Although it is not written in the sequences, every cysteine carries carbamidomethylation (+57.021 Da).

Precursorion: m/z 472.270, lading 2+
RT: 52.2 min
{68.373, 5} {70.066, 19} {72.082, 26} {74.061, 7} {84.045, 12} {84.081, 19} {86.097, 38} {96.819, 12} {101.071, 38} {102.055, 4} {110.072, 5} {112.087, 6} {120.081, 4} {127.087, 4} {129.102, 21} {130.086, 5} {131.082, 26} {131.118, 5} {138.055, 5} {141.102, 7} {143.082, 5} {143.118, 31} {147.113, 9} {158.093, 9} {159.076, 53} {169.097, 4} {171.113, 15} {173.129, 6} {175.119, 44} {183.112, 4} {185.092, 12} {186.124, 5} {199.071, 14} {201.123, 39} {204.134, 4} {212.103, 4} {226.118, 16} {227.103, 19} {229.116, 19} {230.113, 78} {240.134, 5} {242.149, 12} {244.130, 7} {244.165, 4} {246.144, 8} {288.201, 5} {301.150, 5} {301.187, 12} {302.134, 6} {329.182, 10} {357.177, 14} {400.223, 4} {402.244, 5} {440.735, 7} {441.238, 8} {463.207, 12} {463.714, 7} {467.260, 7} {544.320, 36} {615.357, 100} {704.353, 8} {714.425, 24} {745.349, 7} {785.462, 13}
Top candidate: SAAVAAAQVR, 99%
Elemental formula: C39H70N14O13; Share of listed intensity explained: 57%; Cleavages seen: 6 of 9; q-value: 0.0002; Neutral mass: 942.525 Da; Stretches of unproven order: S1-A2, Q8-V9
Peak identities:
{68.373, 5} [?] {70.066, 19} [?] {72.082, 26} [Imm-V] {74.061, 7} [?] {84.045, 12} [Imm-Q-NH3] {84.081, 19} [?] {86.097, 38} [?] {96.819, 12} [?] {101.071, 38} [Imm-Q] {102.055, 4} [?] {110.072, 5} [?] {112.087, 6} [Imm-R-NH3] {120.081, 4} [?] {127.087, 4} [?] {129.102, 21} [?] {130.086, 5} [?] {131.082, 26} [a2] {131.118, 5} [?] {138.055, 5} [?] {141.102, 7} [?] {143.082, 5} [AA internal] {143.118, 31} [AV-CO internal] {147.113, 9} [?] {158.093, 9} [y1-NH3] {159.076, 53} [b2] {169.097, 4} [?] {171.113, 15} [AV internal] {173.129, 6} [?] {175.119, 44} [y1] {183.112, 4} [?] {185.092, 12} [?] {186.124, 5} [?] {199.071, 14} [?] {201.123, 39} [?] {204.134, 4} [?] {212.103, 4} [b3-H2O] {226.118, 16} [?] {227.103, 19} [?] {229.116, 19} [?] {230.113, 78} [b3] {240.134, 5} [?] {242.149, 12} [AAV internal] {244.130, 7} [?] {244.165, 4} [?] {246.144, 8} [?] {288.201, 5} [?] {301.150, 5} [?] {301.187, 12} [a4] {302.134, 6} [?] {329.182, 10} [b4] {357.177, 14} [?] {400.223, 4} [b5] {402.244, 5} [y3] {440.735, 7} [?] {441.238, 8} [?] {463.207, 12} [?] {463.714, 7} [?] {467.260, 7} [?] {544.320, 36} [y5] {615.357, 100} [y6] {704.353, 8} [?] {714.425, 24} [y7] {745.349, 7} [?] {785.462, 13} [y8]

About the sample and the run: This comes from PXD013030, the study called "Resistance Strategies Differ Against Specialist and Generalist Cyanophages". Peptides were produced with trypsin as the protease. Fragmentation was carried out by HCD, with Q Exactive as the instrument.